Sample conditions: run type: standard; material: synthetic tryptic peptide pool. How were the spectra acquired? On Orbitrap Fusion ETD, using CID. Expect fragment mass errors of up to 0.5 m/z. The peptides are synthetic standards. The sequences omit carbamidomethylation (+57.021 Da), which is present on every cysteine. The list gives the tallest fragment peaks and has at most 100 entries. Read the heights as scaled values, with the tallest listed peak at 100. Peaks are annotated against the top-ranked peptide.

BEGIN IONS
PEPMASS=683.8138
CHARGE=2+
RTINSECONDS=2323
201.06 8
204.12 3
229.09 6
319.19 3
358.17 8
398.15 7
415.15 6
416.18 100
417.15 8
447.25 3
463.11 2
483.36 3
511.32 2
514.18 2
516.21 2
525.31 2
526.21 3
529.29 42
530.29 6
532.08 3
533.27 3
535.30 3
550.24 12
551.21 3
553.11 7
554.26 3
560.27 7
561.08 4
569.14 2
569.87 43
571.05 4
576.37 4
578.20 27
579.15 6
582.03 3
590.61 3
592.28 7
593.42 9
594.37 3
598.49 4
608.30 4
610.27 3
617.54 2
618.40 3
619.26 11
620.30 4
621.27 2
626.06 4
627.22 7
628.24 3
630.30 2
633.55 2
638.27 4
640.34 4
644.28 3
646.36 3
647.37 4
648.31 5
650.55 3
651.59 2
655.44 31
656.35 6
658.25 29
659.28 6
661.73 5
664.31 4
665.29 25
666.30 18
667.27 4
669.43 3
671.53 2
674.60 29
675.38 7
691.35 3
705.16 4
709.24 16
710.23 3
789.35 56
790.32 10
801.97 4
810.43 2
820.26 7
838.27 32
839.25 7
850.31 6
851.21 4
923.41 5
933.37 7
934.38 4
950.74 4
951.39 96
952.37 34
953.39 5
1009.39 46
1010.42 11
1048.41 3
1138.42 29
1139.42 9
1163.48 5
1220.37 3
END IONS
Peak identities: 204.12 is y2, 319.19 is y3, 416.18 is y4, 529.29 is y5, 658.25 is y6, 789.35 is y7, 952.37 is y8, 1009.39 is y9, 1138.42 is y10, 569.87 is y10++, 229.09 is b2, 358.17 is b3, 415.15 is b4, 578.20 is b5, 709.24 is b6, 838.27 is b7, 951.39 is b8, 1048.41 is b9, 1163.48 is b10, 640.34 is y6-H2O, 560.27 is b5-H2O, 820.26 is b7-H2O, 933.37 is b8-H2O, 201.06 is a2, 550.24 is a5, 923.41 is a8, 674.60 is precursor-H2O++, 417.15 is y4 isotope, 530.29 is y5 isotope, 579.15 is b5 isotope, 659.28 is y6 isotope, 710.23 is b6 isotope, 790.32 is y7 isotope, 839.25 is b7 isotope, 953.39 is y8 isotope, 1010.42 is y9 isotope, 1139.42 is y10 isotope
Proposed sequence: DIEGYMELPDGK - 99%
Modified residues: none
Molecular formula: C59H91N13O22S
Theoretical neutral mass: 1365.6122 Da
Precursor mass error: +0.6 ppm
Bond coverage: 9 of 11
Measured neutral mass: 1365.613 Da
Specificity: one end was not made by the enzyme
Order not shown by the fragments: D1-I2, G11-K12